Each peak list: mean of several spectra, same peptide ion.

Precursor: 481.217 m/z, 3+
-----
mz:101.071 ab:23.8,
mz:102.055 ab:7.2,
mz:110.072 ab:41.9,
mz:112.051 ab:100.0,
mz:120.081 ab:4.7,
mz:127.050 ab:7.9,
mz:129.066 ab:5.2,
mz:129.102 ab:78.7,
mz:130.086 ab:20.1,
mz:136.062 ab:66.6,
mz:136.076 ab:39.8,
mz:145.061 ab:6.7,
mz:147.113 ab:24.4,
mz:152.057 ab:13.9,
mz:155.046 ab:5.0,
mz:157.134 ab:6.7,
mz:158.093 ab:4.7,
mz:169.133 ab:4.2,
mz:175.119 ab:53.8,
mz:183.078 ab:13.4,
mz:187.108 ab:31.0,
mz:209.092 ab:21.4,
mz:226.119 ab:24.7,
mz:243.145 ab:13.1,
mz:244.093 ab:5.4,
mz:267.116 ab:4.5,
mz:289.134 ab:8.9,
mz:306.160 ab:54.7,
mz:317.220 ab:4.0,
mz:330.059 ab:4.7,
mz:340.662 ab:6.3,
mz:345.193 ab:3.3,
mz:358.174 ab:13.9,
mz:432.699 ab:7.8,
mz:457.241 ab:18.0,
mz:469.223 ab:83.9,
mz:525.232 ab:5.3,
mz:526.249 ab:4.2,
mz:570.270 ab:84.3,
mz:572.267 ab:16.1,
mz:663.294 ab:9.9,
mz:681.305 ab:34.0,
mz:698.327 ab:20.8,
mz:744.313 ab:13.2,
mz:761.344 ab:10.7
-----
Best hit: NKDVDGDQTYMR
Estimated probability: 99%
Modifications: none; Molecular formula: C58H92N18O23S; Source protein: Outer membrane porin C (ompC, P06996); Position in protein: 47-58
Peak labels:
y4 570.270
y3 469.223
y2 306.160
y1 175.119
Imm-Y 136.076
y5-NH3 681.305
b2-NH3 226.119
Imm-Q 101.071
y5 698.327
b4 457.241
b5 572.267
b3 358.174
b7 744.313
b2 243.145
y2-NH3 289.134
y5-H2O²⁺ 340.662
DQ internal 244.093
y1-NH3 158.093

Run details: Origin (species): Escherichia coli. For these spectra the fragmentation method was HCD.